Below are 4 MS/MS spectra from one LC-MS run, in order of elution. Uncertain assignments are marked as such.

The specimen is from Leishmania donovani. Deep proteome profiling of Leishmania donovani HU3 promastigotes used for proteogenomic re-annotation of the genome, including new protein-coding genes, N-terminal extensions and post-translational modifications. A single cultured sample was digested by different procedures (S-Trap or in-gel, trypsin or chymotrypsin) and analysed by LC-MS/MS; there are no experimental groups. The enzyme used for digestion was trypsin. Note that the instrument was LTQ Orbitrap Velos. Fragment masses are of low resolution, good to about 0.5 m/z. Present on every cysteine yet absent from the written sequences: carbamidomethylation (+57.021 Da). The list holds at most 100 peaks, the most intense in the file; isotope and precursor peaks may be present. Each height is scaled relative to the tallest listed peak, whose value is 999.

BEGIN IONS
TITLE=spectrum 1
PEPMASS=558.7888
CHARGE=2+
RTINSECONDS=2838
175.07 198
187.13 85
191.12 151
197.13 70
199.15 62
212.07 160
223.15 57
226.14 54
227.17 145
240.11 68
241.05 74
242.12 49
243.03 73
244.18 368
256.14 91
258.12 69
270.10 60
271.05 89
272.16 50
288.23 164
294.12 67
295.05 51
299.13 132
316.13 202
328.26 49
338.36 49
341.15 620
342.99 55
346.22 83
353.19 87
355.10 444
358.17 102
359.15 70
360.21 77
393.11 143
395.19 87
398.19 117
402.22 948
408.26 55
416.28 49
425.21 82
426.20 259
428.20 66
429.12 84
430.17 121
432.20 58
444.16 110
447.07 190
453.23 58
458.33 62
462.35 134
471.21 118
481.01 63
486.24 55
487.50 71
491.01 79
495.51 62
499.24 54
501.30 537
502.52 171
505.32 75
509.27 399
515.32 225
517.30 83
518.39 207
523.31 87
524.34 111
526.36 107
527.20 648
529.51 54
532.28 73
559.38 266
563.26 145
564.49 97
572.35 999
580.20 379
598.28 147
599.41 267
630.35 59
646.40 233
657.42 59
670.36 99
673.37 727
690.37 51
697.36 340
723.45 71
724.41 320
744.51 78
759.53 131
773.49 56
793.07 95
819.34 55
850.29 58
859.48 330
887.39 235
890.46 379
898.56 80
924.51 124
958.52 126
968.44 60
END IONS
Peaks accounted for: y1 at 175.07 | y2 at 288.23 | y3 at 402.22 | y4 at 501.30 | y5 at 572.35 | y6 at 673.37 | y7 at 744.51 | y8 at 859.48 | y8^2+ at 430.17 | b2 at 258.12 | b4 at 444.16 | y2-H2O at 270.10 | b2-H2O at 240.11 | b2-NH3 at 241.05 | b3-H2O at 355.10 | b4-H2O at 426.20 | b5-H2O at 527.20 | b6-H2O at 598.28 | b9-H2O at 924.51
Hits: {"EQDATAVNIR": "secure"}
Elemental formula: C45H77N15O18; Error: +5.3 ppm; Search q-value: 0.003; Observed mass: 1115.563 Da

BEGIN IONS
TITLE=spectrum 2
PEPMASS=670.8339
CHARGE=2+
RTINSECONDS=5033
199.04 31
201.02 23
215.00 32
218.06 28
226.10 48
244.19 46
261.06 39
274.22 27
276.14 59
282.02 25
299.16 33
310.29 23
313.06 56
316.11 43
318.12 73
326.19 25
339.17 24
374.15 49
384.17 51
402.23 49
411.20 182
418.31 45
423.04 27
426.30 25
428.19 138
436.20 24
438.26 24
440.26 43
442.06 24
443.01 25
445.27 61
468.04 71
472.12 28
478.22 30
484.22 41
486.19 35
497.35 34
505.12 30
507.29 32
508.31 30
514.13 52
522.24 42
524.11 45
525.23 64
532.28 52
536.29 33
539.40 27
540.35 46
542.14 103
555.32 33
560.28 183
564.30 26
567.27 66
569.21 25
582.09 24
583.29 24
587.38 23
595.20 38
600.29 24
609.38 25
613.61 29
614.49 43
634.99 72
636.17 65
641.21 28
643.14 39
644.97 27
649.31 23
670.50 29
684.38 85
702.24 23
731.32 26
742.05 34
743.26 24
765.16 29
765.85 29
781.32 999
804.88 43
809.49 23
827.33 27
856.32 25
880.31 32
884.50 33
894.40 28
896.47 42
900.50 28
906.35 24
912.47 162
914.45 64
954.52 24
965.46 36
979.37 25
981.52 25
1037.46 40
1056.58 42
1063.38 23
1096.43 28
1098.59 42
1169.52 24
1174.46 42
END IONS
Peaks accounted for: y2 at 274.22 | y5 at 587.38 | y6 at 684.38 | y7 at 781.32 | y8 at 912.47 | y10 at 1098.59 | b5 at 560.28 | b4-H2O at 411.20 | b5-H2O at 542.14 | a5 at 532.28
Hits: {"ELGEMPPPSEVR": "probable"}
Elemental formula: C57H93N15O20S; Error: +6.7 ppm; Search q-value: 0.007; Observed mass: 1339.653 Da

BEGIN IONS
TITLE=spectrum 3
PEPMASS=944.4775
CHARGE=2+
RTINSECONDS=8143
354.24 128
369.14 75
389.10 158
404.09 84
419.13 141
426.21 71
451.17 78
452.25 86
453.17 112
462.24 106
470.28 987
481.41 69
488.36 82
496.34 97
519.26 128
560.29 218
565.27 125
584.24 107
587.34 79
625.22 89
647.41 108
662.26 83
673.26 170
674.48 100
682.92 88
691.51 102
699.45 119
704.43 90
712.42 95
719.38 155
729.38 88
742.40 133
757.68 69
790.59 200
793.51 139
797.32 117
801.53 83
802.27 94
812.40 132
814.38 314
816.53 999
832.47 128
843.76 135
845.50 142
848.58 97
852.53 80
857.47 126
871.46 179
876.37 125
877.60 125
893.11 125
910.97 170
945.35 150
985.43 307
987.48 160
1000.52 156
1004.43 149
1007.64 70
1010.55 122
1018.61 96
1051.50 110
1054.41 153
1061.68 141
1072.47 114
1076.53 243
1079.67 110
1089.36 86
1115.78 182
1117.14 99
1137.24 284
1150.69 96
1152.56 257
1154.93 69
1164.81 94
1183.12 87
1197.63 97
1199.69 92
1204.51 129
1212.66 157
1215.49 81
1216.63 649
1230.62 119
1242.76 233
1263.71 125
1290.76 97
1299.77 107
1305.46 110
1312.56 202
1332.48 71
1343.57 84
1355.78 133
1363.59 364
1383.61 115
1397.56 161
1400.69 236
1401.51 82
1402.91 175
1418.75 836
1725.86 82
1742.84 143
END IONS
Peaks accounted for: y4 at 470.28 | y5 at 584.24 | y6 at 699.45 | y7 at 812.40 | y11 at 1230.62 | y12 at 1343.57 | y13 at 1400.69 | b4 at 389.10 | b5 at 488.36 | b11 at 1076.53 | b14 at 1418.75 | y4-H2O at 452.25 | y13-NH3 at 1383.61 | a9 at 832.47 | y13 13C at 1401.51
Hits: {"AFVAVGLDSSELDNPPEK": "secure"}
Elemental formula: C83H130N20O30; Error: +7.6 ppm; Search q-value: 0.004; Observed mass: 1886.940 Da

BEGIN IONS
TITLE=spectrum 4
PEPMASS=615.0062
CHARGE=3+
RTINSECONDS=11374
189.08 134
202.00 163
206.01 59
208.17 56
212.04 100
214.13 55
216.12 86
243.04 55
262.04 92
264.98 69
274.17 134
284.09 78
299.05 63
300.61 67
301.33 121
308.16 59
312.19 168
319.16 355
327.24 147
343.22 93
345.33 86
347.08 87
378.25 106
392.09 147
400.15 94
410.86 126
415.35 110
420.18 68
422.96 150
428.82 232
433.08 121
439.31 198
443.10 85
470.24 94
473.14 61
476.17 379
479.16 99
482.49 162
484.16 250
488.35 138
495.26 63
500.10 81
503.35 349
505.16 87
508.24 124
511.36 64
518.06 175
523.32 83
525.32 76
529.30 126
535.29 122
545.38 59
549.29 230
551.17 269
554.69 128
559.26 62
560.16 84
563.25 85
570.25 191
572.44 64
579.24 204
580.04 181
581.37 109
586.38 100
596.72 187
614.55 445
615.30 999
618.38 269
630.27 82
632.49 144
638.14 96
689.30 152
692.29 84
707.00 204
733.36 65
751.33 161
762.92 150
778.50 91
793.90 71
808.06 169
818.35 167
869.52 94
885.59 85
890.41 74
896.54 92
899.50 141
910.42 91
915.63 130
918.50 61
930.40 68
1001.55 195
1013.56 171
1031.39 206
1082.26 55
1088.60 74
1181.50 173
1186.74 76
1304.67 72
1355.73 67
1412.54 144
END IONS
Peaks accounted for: no ion series assigned
Hits: unidentified
Observed mass: 1841.997 Da